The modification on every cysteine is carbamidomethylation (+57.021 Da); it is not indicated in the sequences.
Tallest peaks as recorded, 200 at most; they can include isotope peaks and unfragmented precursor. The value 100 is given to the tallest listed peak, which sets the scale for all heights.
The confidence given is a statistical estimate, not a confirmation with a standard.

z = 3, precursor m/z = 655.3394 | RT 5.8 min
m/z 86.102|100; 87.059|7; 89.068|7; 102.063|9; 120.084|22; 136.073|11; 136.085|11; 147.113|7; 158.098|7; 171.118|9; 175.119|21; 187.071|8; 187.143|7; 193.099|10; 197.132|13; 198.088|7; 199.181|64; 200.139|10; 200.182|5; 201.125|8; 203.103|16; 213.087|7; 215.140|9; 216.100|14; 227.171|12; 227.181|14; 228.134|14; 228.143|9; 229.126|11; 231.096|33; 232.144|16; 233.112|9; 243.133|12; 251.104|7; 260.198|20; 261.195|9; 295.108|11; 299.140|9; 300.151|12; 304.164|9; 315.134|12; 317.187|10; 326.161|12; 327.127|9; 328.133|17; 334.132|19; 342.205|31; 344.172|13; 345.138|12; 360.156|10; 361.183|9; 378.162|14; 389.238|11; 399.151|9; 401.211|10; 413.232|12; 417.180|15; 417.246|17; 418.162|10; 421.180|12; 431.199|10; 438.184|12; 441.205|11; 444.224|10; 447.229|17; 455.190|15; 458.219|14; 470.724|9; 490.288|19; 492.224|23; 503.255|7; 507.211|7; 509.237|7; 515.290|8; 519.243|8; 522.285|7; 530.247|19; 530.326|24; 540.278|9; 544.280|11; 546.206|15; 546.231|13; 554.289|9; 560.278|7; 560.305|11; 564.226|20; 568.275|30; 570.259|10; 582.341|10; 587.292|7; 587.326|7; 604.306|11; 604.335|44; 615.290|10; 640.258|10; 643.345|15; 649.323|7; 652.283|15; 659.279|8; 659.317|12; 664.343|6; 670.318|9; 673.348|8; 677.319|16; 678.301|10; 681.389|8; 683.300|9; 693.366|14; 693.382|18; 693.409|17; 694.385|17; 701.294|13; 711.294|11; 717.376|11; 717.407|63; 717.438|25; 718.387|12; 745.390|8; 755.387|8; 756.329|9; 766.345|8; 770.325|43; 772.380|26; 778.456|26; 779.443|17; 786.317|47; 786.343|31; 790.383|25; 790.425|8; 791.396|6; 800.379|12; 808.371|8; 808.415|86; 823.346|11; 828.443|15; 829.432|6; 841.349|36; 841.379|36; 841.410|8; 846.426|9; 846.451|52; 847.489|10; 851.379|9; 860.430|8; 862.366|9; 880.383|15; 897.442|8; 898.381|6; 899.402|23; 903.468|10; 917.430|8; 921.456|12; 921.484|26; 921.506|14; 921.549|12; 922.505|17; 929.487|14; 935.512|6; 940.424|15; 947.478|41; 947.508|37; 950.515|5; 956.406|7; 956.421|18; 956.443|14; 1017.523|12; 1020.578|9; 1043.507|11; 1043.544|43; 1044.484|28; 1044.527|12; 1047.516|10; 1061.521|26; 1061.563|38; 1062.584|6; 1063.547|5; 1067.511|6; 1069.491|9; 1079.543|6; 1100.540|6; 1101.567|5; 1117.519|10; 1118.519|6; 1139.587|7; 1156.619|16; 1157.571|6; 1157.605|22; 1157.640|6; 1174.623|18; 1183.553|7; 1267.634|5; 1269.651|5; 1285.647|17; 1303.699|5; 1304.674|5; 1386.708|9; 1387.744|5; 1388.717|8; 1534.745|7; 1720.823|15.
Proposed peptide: ILDAFTELNTELNTELK - 99%
PTMs: none
Formula: C87H142N20O31
Theoretical neutral mass: 1963.0150 Da
Cleavages seen: 14 of 16
Observed mass: 1962.996 Da
Stretches of unproven order: T6-E7
Peaks accounted for: a2 (199.18), y6 (717.41), y7 (846.45), y5 (604.34), y9-18 (1043.54), y9 (1061.56), y8 (947.51), b3 (342.21), b7-18 (772.38), b7 (790.38), y10-17 (1157.61), y2 (260.20), y4 (490.29), y10 (1174.62), y11-18 (1285.65), y10-18 (1156.62), y15-17 (1720.82), b6-18 (643.35), y7-18 (828.44), int FTE (378.16), y8-18 (929.49), y9-17 (1044.53), b2 (227.17), b4 (413.23), int NTE (345.14), b9 (1017.52), b5 (560.31), y3 (389.24), int FTE-18 (360.16), b8 (903.47), int NTE-18 (327.13), y12-18 (1386.71), y15-18^2 (860.43), y5-17 (587.29), y13-17 (1534.75), y1 (147.11), y7-17 (829.43), b10-18 (1100.54), a2 isotope (200.18)
Likely co-fragmented peptide: GYTNAYINLGIMYMEGR [z=3] - y1 (175.12), y3 (361.18), y4 (492.22), b10 (1067.51), y10 (1183.55)

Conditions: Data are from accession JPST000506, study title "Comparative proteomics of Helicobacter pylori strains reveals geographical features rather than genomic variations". Recorded for this sample: organism: Helicobacter pylori. Cleaved with trypsin.